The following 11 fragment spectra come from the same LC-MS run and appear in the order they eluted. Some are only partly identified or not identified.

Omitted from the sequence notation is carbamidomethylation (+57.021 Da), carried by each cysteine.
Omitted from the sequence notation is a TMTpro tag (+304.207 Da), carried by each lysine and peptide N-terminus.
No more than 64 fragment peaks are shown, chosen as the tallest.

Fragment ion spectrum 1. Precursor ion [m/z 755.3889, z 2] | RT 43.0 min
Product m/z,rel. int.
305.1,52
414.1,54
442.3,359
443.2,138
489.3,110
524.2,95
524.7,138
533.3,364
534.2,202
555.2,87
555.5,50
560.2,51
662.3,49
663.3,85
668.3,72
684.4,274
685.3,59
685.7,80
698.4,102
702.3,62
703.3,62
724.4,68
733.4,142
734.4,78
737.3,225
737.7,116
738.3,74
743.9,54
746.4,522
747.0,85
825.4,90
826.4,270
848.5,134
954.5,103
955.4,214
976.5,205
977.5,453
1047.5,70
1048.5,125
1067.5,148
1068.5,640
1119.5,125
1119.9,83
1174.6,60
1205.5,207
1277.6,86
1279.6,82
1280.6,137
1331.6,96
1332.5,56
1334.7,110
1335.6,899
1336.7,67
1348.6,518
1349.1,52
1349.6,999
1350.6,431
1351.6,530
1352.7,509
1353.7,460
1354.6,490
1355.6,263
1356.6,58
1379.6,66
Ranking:
#1 HLEYEAATDR selected as M+1 - 99%
Fragment ions: 533.3 [y5], 662.3 [y6], 825.4 [y7], 954.5 [y8], 1067.5 [y9], 442.3 [b1], 555.2 [b2], 684.4 [b3], 976.5 [b5], 1047.5 [b6], 1334.7 [b9], 414.1 [a1], 746.4 [precursor-H2O++], 443.2 [b1 13C], 685.3 [b3 13C]

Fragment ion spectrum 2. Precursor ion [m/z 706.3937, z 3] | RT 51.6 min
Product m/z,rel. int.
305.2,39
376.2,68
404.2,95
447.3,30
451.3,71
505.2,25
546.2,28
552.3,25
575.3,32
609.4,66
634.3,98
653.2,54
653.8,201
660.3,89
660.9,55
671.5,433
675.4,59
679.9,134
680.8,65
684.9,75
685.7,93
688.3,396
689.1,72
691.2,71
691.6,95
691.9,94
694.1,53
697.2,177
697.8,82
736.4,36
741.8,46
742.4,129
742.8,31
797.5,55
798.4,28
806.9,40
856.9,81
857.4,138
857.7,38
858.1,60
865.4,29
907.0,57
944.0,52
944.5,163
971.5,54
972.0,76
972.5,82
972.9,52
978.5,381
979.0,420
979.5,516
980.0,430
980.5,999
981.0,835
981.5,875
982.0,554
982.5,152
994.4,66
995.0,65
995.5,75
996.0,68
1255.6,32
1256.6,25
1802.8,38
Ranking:
#1 VTEACANLRSTGTK selected as M+1 - 70%
Fragment ions: 451.3 [y1], 552.3 [y2], 609.4 [y3], 305.2 [y3++], 797.5 [y5], 742.4 [y11++], 857.4 [y13++], 404.2 [b1], 505.2 [b2], 634.3 [b3], 865.4 [b5], 660.3 [b9++], 376.2 [a1], 697.8 [y10-H2O++ or y10-NH3++], 798.4 [y5 13C]

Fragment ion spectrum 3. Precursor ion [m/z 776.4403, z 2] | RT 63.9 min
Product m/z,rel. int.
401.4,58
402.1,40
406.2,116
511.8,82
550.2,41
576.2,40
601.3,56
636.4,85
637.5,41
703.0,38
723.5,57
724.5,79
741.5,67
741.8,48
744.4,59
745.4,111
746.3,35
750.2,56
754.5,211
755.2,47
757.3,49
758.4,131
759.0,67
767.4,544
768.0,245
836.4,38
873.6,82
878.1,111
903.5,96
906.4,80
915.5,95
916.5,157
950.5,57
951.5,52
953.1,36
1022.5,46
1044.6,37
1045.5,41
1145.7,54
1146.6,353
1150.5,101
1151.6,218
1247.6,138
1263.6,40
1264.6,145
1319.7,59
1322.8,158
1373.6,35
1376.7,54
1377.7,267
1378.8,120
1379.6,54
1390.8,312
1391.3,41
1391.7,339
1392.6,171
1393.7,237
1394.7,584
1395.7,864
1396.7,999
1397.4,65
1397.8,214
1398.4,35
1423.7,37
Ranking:
#1 TTESIN[Deamidated]AELIR - 55%
#2 TTESINAELIR selected as M+1 - 30%
Either deamidation, or the instrument picked a heavier isotope.
From protein: Dihydrolipoamide acetyltransferase component of pyruvate dehydrogenase complex (KY5_4122, A0A291QBG0)
Fragment ions, taking the likeliest candidate: 401.4 [y3], 601.3 [y5], 916.5 [y8], 1045.5 [y9], 1146.6 [y10], 406.2 [b1], 636.4 [b3], 723.5 [b4], 836.4 [b5], 951.5 [b6], 1022.5 [b7], 1151.6 [b8], 1264.6 [b9], 1377.7 [b10], 1247.6 [b9-NH3], 767.4 [precursor-H2O++], 637.5 [b3 13C], 1378.8 [b10 13C]

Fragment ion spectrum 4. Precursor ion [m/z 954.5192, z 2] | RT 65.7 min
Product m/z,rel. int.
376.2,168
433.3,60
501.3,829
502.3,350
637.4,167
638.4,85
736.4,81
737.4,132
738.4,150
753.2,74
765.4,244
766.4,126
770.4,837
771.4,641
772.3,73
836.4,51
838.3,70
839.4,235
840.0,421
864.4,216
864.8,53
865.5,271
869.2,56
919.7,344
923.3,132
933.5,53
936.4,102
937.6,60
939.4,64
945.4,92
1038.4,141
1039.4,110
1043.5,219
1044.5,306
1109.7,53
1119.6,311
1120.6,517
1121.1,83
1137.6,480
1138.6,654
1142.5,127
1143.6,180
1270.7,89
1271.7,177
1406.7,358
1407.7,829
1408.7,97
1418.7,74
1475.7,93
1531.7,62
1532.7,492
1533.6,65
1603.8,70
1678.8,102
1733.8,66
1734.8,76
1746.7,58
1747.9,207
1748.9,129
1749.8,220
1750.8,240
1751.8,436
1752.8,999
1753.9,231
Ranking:
#1 AGGFQVSSVPGDGVVAR selected as M+1 - 98%
From protein: Uncharacterized protein (KY5_5092c, A0A291QE77)
Fragment ions: 501.3 [y5], 770.4 [y8], 1043.5 [y11], 1142.5 [y12], 1270.7 [y13], 1531.7 [y16], 376.2 [b1], 433.3 [b2], 637.4 [b4], 765.4 [b5], 864.4 [b6], 1038.4 [b8], 1137.6 [b9], 1406.7 [b12], 753.2 [y8-NH3], 939.4 [y10-NH3], 933.5 [b7-H2O], 1119.6 [b9-H2O], 1120.6 [b9-NH3], 737.4 [a5], 836.4 [a6], 1109.7 [a9], 502.3 [y5 13C], 638.4 [b4 13C], 766.4 [b5 13C], 1039.4 [b8 13C]

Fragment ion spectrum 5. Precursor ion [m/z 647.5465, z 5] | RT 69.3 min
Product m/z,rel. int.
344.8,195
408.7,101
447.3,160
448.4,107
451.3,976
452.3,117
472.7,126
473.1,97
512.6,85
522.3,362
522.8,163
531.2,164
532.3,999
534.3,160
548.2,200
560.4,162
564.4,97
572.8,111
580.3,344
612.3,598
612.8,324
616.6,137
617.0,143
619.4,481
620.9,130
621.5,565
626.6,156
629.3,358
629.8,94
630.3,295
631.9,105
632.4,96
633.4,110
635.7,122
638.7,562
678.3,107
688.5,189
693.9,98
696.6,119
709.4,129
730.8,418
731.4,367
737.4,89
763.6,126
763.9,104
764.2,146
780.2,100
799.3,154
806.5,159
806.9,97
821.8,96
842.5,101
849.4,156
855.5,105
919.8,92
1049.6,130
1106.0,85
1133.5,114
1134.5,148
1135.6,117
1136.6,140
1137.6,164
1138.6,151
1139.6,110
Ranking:
#1 AALQQQVTDLETQHQTLQGEEEK selected as M+1 - 95%
Fragment ions: 451.3 [y1], 580.3 [y2], 709.4 [y3], 1136.6 [y7], 619.4 [y8++], 730.8 [y16+++], 447.3 [b2], 560.4 [b3], 688.5 [b4], 522.3 [b7++], 532.3 [a3], 452.3 [y1 13C]

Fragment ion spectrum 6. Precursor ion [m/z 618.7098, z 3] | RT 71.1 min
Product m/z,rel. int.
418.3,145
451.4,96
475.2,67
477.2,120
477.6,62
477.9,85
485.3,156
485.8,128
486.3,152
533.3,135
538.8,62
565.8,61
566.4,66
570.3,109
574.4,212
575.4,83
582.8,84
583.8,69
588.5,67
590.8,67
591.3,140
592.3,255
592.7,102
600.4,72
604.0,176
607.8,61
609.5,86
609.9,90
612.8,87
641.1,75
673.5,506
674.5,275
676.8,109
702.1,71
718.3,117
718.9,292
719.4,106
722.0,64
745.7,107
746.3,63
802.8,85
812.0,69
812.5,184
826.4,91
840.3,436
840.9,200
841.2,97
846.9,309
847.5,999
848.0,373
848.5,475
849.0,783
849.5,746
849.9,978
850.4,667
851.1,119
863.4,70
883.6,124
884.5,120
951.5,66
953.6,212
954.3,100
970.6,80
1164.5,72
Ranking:
#1 LGVVPIPTNRPMVR selected as M+1 - 98%
From protein: Protein translocase subunit SecA (secA, A0A291Q9L4)
Fragment ions: 970.6 [y8], 485.8 [y8++], 591.3 [y10++], 718.9 [y13++], 418.3 [b1], 475.2 [b2], 574.4 [b3], 673.5 [b4], 883.6 [b6], 676.8 [b10++], 840.3 [b13++], 485.3 [y4-NH3], 575.4 [b3 13C], 674.5 [b4 13C]

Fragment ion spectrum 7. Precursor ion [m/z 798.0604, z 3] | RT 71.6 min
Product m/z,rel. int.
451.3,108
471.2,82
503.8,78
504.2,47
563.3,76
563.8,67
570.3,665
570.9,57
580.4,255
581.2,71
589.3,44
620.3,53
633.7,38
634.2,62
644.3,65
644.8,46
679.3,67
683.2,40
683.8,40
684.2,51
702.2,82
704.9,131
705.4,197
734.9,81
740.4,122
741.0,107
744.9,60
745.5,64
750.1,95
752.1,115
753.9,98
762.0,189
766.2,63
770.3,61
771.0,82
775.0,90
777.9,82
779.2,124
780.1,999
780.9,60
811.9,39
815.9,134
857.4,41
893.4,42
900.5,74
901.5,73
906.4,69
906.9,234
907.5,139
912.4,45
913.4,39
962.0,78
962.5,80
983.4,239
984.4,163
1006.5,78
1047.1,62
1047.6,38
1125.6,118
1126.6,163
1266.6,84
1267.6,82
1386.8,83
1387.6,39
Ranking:
#1 AEDYEAPDAPQPTLADLDR selected as M+1 - 90%
From protein: histidine kinase (KY5_4261, A0A291QC45)
Fragment ions: 589.3 [y5], 702.2 [y6], 900.5 [y8], 1125.6 [y10], 563.3 [y10++], 704.9 [y13++], 740.4 [y14++], 620.3 [b3], 912.4 [b5], 983.4 [b6], 1266.6 [b9], 984.4 [b6 13C], 1267.6 [b9 13C]

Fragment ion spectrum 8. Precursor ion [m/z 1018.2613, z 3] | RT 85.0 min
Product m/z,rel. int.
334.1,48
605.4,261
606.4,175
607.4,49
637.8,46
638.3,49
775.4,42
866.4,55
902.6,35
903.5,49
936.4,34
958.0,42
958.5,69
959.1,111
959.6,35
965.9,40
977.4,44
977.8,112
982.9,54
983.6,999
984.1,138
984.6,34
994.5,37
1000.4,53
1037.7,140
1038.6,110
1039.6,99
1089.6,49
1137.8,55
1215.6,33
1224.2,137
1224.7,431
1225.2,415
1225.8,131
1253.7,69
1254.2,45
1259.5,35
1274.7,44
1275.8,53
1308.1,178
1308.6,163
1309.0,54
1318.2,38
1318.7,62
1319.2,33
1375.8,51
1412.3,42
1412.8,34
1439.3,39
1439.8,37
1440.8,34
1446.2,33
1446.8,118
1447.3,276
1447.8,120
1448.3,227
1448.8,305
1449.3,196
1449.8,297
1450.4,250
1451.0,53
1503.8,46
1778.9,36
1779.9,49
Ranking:
#1 LEGGQ[Deamidated]LWSVVEFQHVKPGK selected as M+1 - 45%
#2 LEGGQLWSVVEFQHVKPGK selected as M+2 - 25%
Either deamidation, or the instrument picked a heavier isotope.
Fragment ions, taking the likeliest candidate: 605.4 [y3], 1037.7 [y4], 903.5 [b6], 1089.6 [b7], 1275.8 [b9], 638.3 [b9++], 1503.8 [b11], 1778.9 [b13], 958.5 [b14++], 1224.2 [b16++], 1308.6 [y18-H2O++], 1038.6 [y4 13C], 1779.9 [b13 13C]

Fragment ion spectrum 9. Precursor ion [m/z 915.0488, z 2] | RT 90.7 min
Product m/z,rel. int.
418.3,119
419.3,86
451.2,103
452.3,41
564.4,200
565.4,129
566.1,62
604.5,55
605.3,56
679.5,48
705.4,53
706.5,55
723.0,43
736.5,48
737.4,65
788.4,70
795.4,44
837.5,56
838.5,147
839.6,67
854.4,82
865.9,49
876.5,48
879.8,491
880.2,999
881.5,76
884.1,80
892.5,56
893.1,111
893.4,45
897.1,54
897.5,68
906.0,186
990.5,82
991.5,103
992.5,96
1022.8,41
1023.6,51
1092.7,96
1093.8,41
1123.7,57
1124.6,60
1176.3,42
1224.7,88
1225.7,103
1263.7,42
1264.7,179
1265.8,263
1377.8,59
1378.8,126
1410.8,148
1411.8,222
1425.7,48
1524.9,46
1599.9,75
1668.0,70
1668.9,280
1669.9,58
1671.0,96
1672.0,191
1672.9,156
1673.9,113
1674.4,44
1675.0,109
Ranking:
#1 IWTTLATGDIK selected as M+2 - 90%
From protein: Spectinomycin 9-O-adenylyltransferase (KY5_0260c, A0A291Q1A5)
Fragment ions: 451.2 [y1], 564.4 [y2], 679.5 [y3], 736.5 [y4], 837.5 [y5], 418.3 [b1], 604.5 [b2], 705.4 [b3], 990.5 [b6], 1263.7 [b9], 788.4 [b4-H2O], 452.3 [y1 13C]

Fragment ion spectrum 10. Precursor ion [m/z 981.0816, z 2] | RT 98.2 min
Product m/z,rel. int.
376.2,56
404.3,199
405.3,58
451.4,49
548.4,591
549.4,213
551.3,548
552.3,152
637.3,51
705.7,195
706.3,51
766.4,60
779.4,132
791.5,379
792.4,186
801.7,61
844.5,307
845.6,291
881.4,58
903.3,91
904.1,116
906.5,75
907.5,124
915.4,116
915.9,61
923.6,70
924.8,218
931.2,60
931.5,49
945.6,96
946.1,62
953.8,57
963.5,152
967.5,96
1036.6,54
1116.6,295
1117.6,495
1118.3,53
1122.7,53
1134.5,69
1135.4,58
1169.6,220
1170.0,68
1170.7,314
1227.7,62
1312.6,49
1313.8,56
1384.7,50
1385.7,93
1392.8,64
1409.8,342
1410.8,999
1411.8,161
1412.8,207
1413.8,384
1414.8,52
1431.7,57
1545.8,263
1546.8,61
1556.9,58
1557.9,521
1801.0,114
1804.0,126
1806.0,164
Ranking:
#1 VFPPVPLDGWPK selected as M+1 - 99%
From protein: peptidyl-tRNA hydrolase (KY5_6215c, A0A291QIF4)
Fragment ions: 451.4 [y1], 548.4 [y2], 791.5 [y4], 906.5 [y5], 1116.6 [y7], 1312.6 [y9], 1409.8 [y10], 705.7 [y10++], 1556.9 [y11], 779.4 [y11++], 404.3 [b1], 551.3 [b2], 844.5 [b5], 1169.6 [b8], 1412.8 [b10], 1392.8 [y10-NH3], 923.6 [b6-H2O], 1036.6 [b7-H2O], 376.2 [a1], 1384.7 [a10], 405.3 [b1 13C], 549.4 [y2 13C], 552.3 [b2 13C], 792.4 [y4 13C]

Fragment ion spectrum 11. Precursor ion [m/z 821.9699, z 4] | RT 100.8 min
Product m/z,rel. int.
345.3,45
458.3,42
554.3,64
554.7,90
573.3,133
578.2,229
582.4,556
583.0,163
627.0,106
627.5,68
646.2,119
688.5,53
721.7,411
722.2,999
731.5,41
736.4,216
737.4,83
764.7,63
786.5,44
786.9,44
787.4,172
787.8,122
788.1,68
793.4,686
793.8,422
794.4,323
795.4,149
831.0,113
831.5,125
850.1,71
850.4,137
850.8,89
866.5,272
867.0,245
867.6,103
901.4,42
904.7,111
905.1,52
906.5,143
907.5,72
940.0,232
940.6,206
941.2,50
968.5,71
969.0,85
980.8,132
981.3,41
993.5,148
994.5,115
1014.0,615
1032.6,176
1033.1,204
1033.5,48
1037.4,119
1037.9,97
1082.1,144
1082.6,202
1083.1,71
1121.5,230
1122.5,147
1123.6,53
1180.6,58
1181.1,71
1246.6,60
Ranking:
#1 EALLKPDTLAAFGQVQSIGYDLVAR selected as M+1 - 99%
From protein: Putative esterase (KY5_2483, A0A291Q6Z8)
Fragment ions: 345.3 [y3], 458.3 [y4], 573.3 [y5], 736.4 [y6], 793.4 [y7], 906.5 [y8], 993.5 [y9], 1121.5 [y10], 904.7 [y17++], 731.5 [b4], 582.4 [b5++], 688.5 [b7++], 831.0 [b10++], 866.5 [b11++], 940.0 [b12++], 969.0 [b13++], 1033.1 [b14++], 1082.6 [b15++], 737.4 [y6 13C], 907.5 [y8 13C], 994.5 [y9 13C], 1122.5 [y10 13C]

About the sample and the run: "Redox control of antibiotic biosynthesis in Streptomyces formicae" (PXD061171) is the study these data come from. The material is from Streptomyces formicae. Cleavage enzyme: trypsin. Spectra were acquired by CID fragmentation; the instrument was Orbitrap Eclipse. Low-resolution MS/MS; allow 0.5 m/z on fragment masses.